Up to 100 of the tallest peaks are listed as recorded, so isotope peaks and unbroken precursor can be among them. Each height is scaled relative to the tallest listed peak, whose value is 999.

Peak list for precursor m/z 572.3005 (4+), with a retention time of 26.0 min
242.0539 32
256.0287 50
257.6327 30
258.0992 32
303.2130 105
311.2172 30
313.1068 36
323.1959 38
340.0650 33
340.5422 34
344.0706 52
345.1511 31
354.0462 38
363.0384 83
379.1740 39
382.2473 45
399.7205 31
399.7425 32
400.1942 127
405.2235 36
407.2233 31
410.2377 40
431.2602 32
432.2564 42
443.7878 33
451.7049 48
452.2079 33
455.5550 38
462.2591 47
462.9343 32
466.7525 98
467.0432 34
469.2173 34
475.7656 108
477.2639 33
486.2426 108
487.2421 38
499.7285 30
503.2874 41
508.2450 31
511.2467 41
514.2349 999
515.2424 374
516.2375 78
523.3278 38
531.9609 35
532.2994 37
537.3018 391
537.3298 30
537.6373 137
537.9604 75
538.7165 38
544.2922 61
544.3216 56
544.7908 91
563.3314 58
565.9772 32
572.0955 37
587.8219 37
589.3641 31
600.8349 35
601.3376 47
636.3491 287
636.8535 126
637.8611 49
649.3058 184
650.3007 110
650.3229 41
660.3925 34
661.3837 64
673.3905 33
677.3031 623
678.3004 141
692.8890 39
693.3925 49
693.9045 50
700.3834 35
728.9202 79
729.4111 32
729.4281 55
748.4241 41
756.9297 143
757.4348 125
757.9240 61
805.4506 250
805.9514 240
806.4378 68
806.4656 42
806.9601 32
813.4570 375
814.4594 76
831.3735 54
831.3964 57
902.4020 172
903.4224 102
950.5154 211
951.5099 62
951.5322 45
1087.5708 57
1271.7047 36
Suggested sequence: RDQNYPGAIAIHHPNVAEKR (confidence 0.99)
PTMs: none | Calculated mass: 2285.1777 Da | Precursor error: -2.1 ppm | Bond coverage: 14 of 19 | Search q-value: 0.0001 | Protein match: Protease 1 (P15636) | Position in protein: 342-361 | Measured neutral mass: 2285.173 Da | Residues the ladder does not order: R1-Q3, P14-V16, K19-R20
What each peak is:
* 303.2130 = y2
* 379.1740 = b6-NH3 2+
* 400.1942 = b3
* 410.2377 = PGAIA internal
* 432.2564 = y3
* 451.7049 = b8 2+
* 452.2079 = b8 2+ 13C
* 462.2591 = y12 3+
* 466.7525 = y8-H2O 2+
* 475.7656 = y8 2+
* 486.2426 = a4
* 487.2421 = a4 13C
* 499.7285 = b9-NH3 2+
* 503.2874 = y4
* 508.2450 = b9 2+
* 511.2467 = PNVAE internal
* 514.2349 = b4
* 515.2424 = b4 13C
* 537.3018 = y15 3+
* 537.6373 = y15 3+ 13C
* 544.2922 = y9 2+
* 600.8349 = y10 2+
* 601.3376 = y10 2+ 13C
* 636.3491 = y11 2+
* 636.8535 = y11 2+ 13C
* 649.3058 = a5
* 677.3031 = b5
* 678.3004 = b5 13C
* 692.8890 = y12 2+
* 693.3925 = y12 2+ 13C
* 748.4241 = y14-NH3 2+
* 756.9297 = y14 2+
* 757.4348 = y14 2+ 13C
* 805.4506 = y15 2+
* 805.9514 = y15 2+ 13C
* 813.4570 = y7
* 814.4594 = y7 13C
* 831.3735 = b7
* 902.4020 = b8
* 950.5154 = y8
* 1087.5708 = y9
* 1271.7047 = y11

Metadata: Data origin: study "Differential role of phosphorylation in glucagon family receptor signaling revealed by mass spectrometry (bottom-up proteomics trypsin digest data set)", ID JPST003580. Taxon: Homo sapiens. FreeStyle 293-F lysates; anti-FLAG (or streptavidin) enrichment on AssayMap Bravo; reduction, alkylation, trypsin/Lys-C digest; nanoElute C18 80 min gradient on timsTOF Pro, DDA-PASEF and DIA-PASEF; Mascot search and Skyline quantification. The sample: strain: FreeStyle 293-F; material: cells; treatment: vehicle (DMSO); time: 10 min. Proteins were cut into peptides with trypsin.